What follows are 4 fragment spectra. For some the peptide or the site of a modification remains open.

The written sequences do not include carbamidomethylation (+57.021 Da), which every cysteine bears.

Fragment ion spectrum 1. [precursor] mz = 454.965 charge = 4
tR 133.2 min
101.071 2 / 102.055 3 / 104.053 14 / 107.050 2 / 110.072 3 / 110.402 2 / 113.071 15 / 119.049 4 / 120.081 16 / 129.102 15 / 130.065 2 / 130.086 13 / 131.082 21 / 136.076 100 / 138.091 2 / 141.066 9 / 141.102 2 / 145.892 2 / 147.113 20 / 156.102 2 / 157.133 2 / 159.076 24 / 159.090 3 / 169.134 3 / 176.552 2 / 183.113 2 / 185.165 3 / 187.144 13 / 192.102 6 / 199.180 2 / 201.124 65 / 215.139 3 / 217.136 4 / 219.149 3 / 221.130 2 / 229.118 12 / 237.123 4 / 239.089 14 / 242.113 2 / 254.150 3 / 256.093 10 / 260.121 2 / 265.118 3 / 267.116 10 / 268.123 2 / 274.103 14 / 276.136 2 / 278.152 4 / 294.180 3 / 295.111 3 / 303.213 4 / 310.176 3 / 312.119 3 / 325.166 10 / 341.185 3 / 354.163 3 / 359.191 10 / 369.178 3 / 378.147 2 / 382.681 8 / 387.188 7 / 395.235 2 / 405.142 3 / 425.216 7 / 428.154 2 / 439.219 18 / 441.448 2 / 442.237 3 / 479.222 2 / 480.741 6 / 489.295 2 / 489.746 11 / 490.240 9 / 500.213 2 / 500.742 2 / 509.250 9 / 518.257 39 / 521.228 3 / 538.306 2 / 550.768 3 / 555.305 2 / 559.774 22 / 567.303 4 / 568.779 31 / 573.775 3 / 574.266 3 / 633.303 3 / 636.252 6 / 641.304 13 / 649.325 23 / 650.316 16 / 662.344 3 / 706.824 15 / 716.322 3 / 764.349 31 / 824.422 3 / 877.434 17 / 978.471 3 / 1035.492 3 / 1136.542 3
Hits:
- GTDIMYTGTLDCWRK, 99%
Organism: Homo sapiens
Explained peaks: y1 at 147.113 | y2 at 303.213 | y3 at 489.295 | y4 at 649.325 | y4++ at 325.166 | y5 at 764.349 | y5++ at 382.681 | y6 at 877.434 | y6++ at 439.219 | y7 at 978.471 | y7++ at 489.746 | y8 at 1035.492 | y8++ at 518.257 | y9 at 1136.542 | y9++ at 568.779 | y10++ at 650.316 | b2 at 159.076 | b3 at 274.103 | b4 at 387.188 | y1-H2O at 129.102 | y1-NH3 at 130.086 | y7-H2O++ at 480.741 | y8-H2O++ at 509.250 | y9-H2O++ at 559.774 | y10-H2O++ at 641.304 | y11-H2O++ at 706.824 | b2-H2O at 141.066 | b3-H2O at 256.093 | b4-H2O at 369.178 | b5-H2O at 500.213 | a2 at 131.082 | a4 at 359.191 | internal TL-CO at 187.144 | internal DI-CO at 201.124 | internal TL at 215.139 | internal DI at 229.118 | internal YT-CO at 237.123 | internal YT at 265.118 | internal MY-CO at 267.116 | internal MY at 295.111 | M immonium at 104.053 | Y immonium at 136.076 | W immonium at 159.090

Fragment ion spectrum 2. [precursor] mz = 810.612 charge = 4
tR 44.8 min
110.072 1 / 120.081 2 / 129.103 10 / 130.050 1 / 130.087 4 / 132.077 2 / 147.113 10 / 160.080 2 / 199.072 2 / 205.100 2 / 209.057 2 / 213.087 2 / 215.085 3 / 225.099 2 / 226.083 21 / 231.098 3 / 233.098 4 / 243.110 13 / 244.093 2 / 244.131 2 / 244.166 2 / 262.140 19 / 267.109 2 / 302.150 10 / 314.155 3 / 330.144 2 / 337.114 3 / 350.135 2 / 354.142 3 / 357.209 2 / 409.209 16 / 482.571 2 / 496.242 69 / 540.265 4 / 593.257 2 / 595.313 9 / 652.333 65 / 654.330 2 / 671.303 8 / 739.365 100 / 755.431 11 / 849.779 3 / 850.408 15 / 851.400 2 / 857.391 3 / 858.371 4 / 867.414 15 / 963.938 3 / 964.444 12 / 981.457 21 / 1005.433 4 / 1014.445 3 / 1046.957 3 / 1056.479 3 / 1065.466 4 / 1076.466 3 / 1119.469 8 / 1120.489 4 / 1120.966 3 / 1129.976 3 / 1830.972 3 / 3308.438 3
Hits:
- MTVAHMWFDNQIHEADTTENQSGVSFDK with an M+1 precursor, 85%
- something unlisted, 15%
Organism: Homo sapiens
Explained peaks: y1 at 147.113 | y2 at 262.140 | y3 at 409.209 | y4 at 496.242 | y5 at 595.313 | y6 at 652.333 | y7 at 739.365 | y8 at 867.414 | y9 at 981.457 | b2 at 233.098 | b5 at 540.265 | b6 at 671.303 | b7 at 857.391 | b9 at 1119.469 | b17++ at 1014.445 | y1-H2O at 129.103 | y1-NH3 at 130.087 | y2-H2O at 244.131 | y8-NH3 at 850.408 | y9-NH3 at 964.444 | b2-H2O at 215.085 | b3-H2O at 314.155 | b17-H2O++ at 1005.433 | b19-H2O++ at 1120.489 | b19-NH3++ at 1120.966 | a2 at 205.100 | internal TE-H2O at 213.087 | internal EN-H2O at 226.083 | internal TE at 231.098 | internal NQ at 243.110 | internal EN at 244.093 | internal HE at 267.109 | internal NQS at 330.144 | internal SFD at 350.135 | H immonium at 110.072 | F immonium at 120.081

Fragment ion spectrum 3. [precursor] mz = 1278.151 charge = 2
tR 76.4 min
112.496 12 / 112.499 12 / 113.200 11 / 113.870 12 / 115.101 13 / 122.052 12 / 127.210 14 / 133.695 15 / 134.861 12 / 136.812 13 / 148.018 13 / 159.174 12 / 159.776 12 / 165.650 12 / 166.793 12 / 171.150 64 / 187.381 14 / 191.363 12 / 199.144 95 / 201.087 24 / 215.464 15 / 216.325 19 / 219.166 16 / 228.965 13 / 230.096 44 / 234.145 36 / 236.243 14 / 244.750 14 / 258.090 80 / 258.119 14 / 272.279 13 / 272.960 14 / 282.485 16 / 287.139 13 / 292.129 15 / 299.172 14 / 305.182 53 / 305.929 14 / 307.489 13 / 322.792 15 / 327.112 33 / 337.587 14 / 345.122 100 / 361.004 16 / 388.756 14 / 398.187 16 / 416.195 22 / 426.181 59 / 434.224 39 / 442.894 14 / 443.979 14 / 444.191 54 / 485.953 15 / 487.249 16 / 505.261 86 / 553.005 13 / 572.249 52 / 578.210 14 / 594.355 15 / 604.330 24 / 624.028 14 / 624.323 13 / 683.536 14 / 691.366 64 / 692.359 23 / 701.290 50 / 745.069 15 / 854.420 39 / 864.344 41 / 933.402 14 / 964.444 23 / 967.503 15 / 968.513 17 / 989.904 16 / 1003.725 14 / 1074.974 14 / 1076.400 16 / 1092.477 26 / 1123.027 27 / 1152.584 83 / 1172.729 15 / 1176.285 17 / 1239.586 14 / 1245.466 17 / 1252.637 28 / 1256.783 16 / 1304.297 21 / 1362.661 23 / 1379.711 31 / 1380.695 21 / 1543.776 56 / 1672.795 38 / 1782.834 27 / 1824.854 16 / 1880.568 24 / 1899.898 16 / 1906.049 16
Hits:
- VVLPCSVQEYQVGQLYSVAEASK with an M+1 precursor, 75%
- VVLPCSVQEYQ[+0.9840]VGQLYSVAEASK, 15%
Organism: Homo sapiens
Explained peaks (top candidate): y2 at 234.145 | y3 at 305.182 | y4 at 434.224 | y5 at 505.261 | y6 at 604.330 | y7 at 691.366 | y8 at 854.420 | y9 at 967.503 | y11 at 1152.584 | y13 at 1379.711 | b2 at 199.144 | y5-H2O at 487.249 | y16-NH3 at 1782.834 | a2 at 171.150 | internal GQL at 299.172 | internal PCS-H2O at 327.112 | internal PCS at 345.122 | internal PCSV at 444.191 | internal PCSVQ at 572.249 | internal PCSVQE at 701.290 | y9 13C at 968.513

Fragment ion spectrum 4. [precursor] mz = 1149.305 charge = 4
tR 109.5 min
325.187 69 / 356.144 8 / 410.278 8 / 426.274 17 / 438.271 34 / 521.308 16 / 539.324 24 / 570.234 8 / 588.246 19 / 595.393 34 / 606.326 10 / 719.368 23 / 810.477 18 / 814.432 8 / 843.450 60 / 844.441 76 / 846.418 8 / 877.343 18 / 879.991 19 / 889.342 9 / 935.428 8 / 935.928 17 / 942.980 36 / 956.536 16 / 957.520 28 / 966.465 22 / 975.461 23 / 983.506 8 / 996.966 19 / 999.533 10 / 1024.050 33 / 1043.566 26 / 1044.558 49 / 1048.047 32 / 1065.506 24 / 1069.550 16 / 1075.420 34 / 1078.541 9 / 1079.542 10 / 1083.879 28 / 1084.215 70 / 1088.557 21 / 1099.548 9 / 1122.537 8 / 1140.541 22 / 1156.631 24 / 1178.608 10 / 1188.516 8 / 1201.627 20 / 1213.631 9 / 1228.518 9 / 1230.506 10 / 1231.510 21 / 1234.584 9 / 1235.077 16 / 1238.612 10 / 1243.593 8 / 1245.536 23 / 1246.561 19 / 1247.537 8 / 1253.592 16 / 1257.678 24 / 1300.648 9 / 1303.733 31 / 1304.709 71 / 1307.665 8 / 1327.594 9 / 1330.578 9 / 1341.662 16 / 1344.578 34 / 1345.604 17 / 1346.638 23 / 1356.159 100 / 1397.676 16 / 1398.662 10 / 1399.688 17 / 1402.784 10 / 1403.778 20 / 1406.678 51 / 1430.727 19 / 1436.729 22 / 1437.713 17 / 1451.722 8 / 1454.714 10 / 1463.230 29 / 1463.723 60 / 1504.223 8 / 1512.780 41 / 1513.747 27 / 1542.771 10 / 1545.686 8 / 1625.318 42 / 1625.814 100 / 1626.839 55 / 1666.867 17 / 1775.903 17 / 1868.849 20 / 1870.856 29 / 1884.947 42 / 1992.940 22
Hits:
- EAMQQADDWLGVPQVITPEEIIHPDVDEHSVMTYLSQFPK with an M+1 precursor, 90%
Organism: Homo sapiens
Explained peaks: y5 at 606.326 | y8 at 983.506 | y10 at 1213.631 | y11 at 1300.648 | y12 at 1437.713 | y12++ at 719.368 | y17 at 1992.940 | y17++ at 996.966 | y18++ at 1065.506 | y20++ at 1178.608 | y23++ at 1356.159 | y24++ at 1406.678 | y25++ at 1463.230 | y26++ at 1512.780 | y28++ at 1625.318 | y28+++ at 1083.879 | b5 at 588.246 | b8 at 889.342 | b9 at 1075.420 | b10 at 1188.516 | b11 at 1245.536 | b12 at 1344.578 | y21-NH3++ at 1234.584 | y24-H2O++ at 1397.676 | y25-NH3++ at 1454.714 | y26-NH3++ at 1504.223 | b5-H2O at 570.234 | b11-NH3 at 1228.518 | b25-NH3++ at 1398.662 | internal VPQ at 325.187 | internal PEE at 356.144 | internal PQVI at 438.271 | internal PQVIT at 539.324 | y28+++ 13C at 1084.215 | y21-NH3++ 13C at 1235.077 | y25++ 13C at 1463.723 | y28++ 13C at 1625.814

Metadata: Organism: Homo sapiens. The enzyme used for digestion was trypsin. Fragmentation method: HCD.